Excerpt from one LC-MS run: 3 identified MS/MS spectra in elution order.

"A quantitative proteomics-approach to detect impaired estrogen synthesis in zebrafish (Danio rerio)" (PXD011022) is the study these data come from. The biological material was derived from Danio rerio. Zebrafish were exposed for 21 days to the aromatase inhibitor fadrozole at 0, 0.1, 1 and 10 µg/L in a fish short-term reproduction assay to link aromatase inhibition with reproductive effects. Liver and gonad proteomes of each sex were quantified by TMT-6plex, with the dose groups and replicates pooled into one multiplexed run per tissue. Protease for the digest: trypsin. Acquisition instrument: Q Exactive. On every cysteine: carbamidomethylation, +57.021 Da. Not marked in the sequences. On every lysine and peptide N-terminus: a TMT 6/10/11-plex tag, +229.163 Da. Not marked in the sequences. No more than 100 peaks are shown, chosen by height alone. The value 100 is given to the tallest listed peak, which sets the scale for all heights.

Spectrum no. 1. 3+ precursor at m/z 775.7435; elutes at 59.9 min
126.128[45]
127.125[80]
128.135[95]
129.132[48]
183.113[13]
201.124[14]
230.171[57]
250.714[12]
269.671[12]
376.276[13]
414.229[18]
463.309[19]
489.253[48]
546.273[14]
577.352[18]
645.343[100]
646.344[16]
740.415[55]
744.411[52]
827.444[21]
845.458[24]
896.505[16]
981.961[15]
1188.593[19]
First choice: SGDGVVTVEDLQGVYNSK - 0.99
Error: -7.7 ppm | Bonds covered: 11 of 17 | Taxon: Danio rerio | Measured neutral mass: 2324.209 Da
Fragment matches: 376.276 y1, 463.309 y2, 577.352 y3, 740.415 y4, 896.505 y6, 489.253 b3, 546.273 b4, 645.343 b5, 744.411 b6, 845.458 b7, 1188.593 b10, 827.444 b7-H2O, 183.113 int(VT-H2O), 201.124 int(VT), 230.171 cleaved tag, 126.128 tag reporter, 127.125 tag reporter, 128.135 tag reporter, 129.132 tag reporter, 646.344 b5 13C

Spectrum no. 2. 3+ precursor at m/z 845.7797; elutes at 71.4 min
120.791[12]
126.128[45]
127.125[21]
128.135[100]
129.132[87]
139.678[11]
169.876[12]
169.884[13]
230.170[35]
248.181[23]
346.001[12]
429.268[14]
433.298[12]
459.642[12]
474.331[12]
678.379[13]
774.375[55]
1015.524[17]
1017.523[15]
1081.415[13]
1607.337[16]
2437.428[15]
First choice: AQQCGIQIISLTDAENMGK - 0.90
Error: -2.6 ppm | Bonds covered: 5 of 18 | Taxon: Danio rerio | Measured neutral mass: 2534.317 Da
Fragment matches: 433.298 y2, 678.379 y4, 429.268 b2, 774.375 b5, 1015.524 b7, 230.170 cleaved tag, 126.128 tag reporter, 127.125 tag reporter, 128.135 tag reporter, 129.132 tag reporter

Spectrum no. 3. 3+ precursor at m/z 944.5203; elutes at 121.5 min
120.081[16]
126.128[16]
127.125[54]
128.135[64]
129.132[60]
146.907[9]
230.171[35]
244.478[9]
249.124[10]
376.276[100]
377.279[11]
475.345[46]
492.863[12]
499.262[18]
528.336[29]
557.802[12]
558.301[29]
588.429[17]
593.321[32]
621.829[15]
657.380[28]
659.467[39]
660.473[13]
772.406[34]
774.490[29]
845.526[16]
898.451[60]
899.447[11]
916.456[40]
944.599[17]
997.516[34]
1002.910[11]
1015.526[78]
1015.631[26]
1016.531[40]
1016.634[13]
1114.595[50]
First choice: NAIEDGSVVAGAGAFEVAVADALVK - 0.99
Error: -3.2 ppm | Bonds covered: 13 of 24 | Taxon: Danio rerio | Measured neutral mass: 2830.539 Da
Fragment matches: 376.276 y1, 475.345 y2, 588.429 y3, 659.467 y4, 774.490 y5, 845.526 y6, 1015.631 y8, 528.336 b3, 657.380 b4, 772.406 b5, 916.456 b7, 1015.526 b8, 1114.595 b9, 898.451 b7-H2O, 997.516 b8-H2O, 120.081 Imm-F, 230.171 cleaved tag, 126.128 tag reporter, 127.125 tag reporter, 128.135 tag reporter, 129.132 tag reporter, 377.279 y1 13C, 660.473 y4 13C, 899.447 b7-H2O 13C, 1016.531 b8 13C, 1016.634 y8 13C